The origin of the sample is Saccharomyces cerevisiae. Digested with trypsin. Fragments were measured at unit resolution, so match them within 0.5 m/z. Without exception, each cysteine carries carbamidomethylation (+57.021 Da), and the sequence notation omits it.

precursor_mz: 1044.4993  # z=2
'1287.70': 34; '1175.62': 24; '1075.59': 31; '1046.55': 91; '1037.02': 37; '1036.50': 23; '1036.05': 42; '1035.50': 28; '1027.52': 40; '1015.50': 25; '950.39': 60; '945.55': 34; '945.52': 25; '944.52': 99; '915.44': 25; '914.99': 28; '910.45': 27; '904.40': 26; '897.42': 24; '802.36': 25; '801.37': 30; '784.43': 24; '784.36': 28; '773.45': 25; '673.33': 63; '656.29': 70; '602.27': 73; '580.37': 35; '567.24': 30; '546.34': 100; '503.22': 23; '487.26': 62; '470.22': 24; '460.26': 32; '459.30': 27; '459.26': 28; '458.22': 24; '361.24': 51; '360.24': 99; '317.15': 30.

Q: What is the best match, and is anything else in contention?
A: {"SNDGLDAQLTEGGGNLSVGQR": "99%"}

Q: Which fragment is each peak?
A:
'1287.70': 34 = y13; '1175.62': 24 = none; '1075.59': 31 = none; '1046.55': 91 = none; '1037.02': 37 = none; '1036.50': 23 = none; '1036.05': 42 = none; '1035.50': 28 = precursor-18^2; '1027.52': 40 = none; '1015.50': 25 = b10; '950.39': 60 = none; '945.55': 34 = none; '945.52': 25 = y10 iso1; '944.52': 99 = y10; '915.44': 25 = none; '914.99': 28 = none; '910.45': 27 = none; '904.40': 26 = none; '897.42': 24 = b9-17; '802.36': 25 = none; '801.37': 30 = b8; '784.43': 24 = none; '784.36': 28 = b8-17; '773.45': 25 = y7; '673.33': 63 = b7; '656.29': 70 = b7-17; '602.27': 73 = b6; '580.37': 35 = none; '567.24': 30 = none; '546.34': 100 = y5; '503.22': 23 = none; '487.26': 62 = b5; '470.22': 24 = b5-17; '460.26': 32 = none; '459.30': 27 = none; '459.26': 28 = y4; '458.22': 24 = none; '361.24': 51 = none; '360.24': 99 = y3; '317.15': 30 = b3.